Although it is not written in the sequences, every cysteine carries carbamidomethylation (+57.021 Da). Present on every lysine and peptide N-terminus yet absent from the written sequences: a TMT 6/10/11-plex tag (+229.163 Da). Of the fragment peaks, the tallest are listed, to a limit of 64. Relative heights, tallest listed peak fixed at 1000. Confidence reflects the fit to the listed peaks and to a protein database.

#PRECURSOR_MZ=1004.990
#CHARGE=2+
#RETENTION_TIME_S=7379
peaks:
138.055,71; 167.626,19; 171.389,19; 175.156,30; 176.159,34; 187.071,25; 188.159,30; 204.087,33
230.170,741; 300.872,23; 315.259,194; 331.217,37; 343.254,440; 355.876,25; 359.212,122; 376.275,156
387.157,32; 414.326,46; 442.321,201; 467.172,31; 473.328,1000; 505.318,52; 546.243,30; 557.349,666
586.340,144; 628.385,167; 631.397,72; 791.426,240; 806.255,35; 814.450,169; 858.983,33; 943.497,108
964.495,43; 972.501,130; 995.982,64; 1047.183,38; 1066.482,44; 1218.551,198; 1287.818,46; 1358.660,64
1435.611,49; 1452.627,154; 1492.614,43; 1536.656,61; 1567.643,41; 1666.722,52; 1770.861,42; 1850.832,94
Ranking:
- LVDAGEECDCGTPK | 0.99
Elemental formula: C77[13C]8H139N19[15N]2O30S2
Monoisotopic mass: 2007.9647 Da
Share of listed intensity explained: 79%
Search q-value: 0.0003
From protein: Disintegrin and metalloproteinase domain-containing protein 9 (ADAM9, Q13443)
Organism: Homo sapiens
Observed mass: 2007.965 Da
Residues whose order the peaks leave open: G5-E6, C8-D9
Labelled peaks: y2 (473.328), whole tag (230.170), b3 (557.349), b1 (343.254), y5 (791.426), b2 (442.321), b9 (1218.551), a1 (315.259), b6 (814.450), b4 (628.385), y1 (376.275), y11 (1452.627), b7 (943.497), y4 (631.397), p-H2O^2 (995.982), b12 (1536.656), y13 (1666.722), b11 (1435.611), a2 (414.326), y7 (1066.482), y12 (1567.643), int(DA) (187.071)

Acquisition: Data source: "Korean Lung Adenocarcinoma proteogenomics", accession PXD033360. Material from Homo sapiens was analysed. Conditions of this sample: material: lung tissue; clinical group: never-smoker lung adenocarcinoma without EGFR or ALK alteration; extract: tryptic peptides, high-pH reversed-phase fraction, global proteome; fraction: 22. The peptides come from proteins digested with trypsin. Instrument: Q Exactive, HCD.